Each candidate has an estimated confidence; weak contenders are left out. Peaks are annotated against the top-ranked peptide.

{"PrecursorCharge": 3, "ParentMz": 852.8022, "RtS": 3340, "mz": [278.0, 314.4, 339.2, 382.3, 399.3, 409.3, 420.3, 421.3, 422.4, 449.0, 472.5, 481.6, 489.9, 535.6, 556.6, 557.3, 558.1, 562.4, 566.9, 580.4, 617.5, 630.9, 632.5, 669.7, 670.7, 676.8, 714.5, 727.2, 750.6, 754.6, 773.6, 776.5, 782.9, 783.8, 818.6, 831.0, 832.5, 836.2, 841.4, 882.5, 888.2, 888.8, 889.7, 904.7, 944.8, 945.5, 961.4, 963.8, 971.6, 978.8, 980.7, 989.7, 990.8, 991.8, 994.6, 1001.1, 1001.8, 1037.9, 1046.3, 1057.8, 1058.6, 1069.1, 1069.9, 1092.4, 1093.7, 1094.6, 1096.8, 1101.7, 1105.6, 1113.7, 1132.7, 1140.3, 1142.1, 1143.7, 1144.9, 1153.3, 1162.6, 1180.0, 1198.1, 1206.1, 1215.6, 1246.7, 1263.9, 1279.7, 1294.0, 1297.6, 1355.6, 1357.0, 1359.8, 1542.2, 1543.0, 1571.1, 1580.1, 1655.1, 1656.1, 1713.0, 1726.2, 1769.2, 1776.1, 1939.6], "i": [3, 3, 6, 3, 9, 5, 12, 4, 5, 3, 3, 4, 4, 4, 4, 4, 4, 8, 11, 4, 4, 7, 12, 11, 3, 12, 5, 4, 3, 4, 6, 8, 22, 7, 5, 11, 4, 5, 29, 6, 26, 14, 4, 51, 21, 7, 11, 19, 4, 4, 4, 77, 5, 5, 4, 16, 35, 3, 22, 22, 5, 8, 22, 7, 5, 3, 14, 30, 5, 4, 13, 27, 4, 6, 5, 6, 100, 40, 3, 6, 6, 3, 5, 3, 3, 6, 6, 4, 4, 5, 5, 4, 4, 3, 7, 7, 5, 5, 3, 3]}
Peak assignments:
420.3	y4
535.6	y5 +D
632.5	y6 +P
978.8	y9 +KFA
1263.9	y12 +VAD
888.2	y17 2+
944.8	y18 2+ +L
1001.1	y19 2+ +L
1057.8	y20 2+ +L
556.6	b6
669.7	b7 +L
782.9	b8 +L
980.7	b10 +PT
1294.0	b13 +DVV
1069.1	b21 2+
1162.6	b23 2+ +AN[Deamidated]
1206.1	b24 2+ +S
421.3	y4 isotope
670.7	b7 isotope
783.8	b8 isotope
Candidate: AKGVSLLLPTDVVVADKFAPDAN[Deamidated]SK
ID confidence: fairly confident
Other possibilities: none
Mods: deamidation on N23
Matched intensity: 29%
Bonds covered: 12 of 24
Organism: Arabidopsis thaliana
Measured neutral mass: 2555.385 Da
Order not shown by the fragments: A1-S5, P9-T10, D11-V13, V14-D16, K17-A19, A22-N23

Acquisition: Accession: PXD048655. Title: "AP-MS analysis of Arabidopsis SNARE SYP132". Organism(s): Arabidopsis thaliana. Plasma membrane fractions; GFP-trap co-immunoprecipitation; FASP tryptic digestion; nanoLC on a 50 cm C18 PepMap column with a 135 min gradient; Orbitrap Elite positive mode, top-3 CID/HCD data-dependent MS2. Experimental condition: material: plasma membrane fraction, GFP-trap co-immunoprecipitate. For digestion, trypsin was used. The mass spectrometer used was LTQ Orbitrap Elite, with CID as the fragmentation method. Fragment m/z values are accurate only to about 0.5.